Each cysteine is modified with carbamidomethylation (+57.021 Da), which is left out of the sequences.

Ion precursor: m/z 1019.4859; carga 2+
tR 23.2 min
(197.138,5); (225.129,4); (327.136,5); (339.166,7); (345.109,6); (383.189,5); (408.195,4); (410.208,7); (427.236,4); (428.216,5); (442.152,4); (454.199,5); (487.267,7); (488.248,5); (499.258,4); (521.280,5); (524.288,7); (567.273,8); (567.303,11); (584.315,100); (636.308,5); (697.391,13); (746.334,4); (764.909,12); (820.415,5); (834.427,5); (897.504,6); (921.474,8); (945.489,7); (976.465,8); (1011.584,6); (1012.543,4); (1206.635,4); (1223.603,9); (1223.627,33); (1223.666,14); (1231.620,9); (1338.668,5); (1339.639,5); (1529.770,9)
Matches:
1. ELNDDIDPDNSLLPPSQR (0.90)
Precursor error: -3.8 ppm | Cleavages seen: 6 of 17 | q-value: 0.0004 | Measured neutral mass: 2036.957 Da | Residues the ladder does not order: E1-I6, P8-N10, S11-L12, P15-R18
Interpreted peaks:
487.267	y4
584.315	y5
697.391	y6
897.504	y8
1223.627	y11
1338.668	y12
1206.635	y11-NH3
339.166	b3-H2O
454.199	b4-H2O
442.152	int DPDN

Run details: The sample analysed here came from Taenia hydatigena. Digestion of the proteins employed trypsin. Instrument = TripleTOF 5600.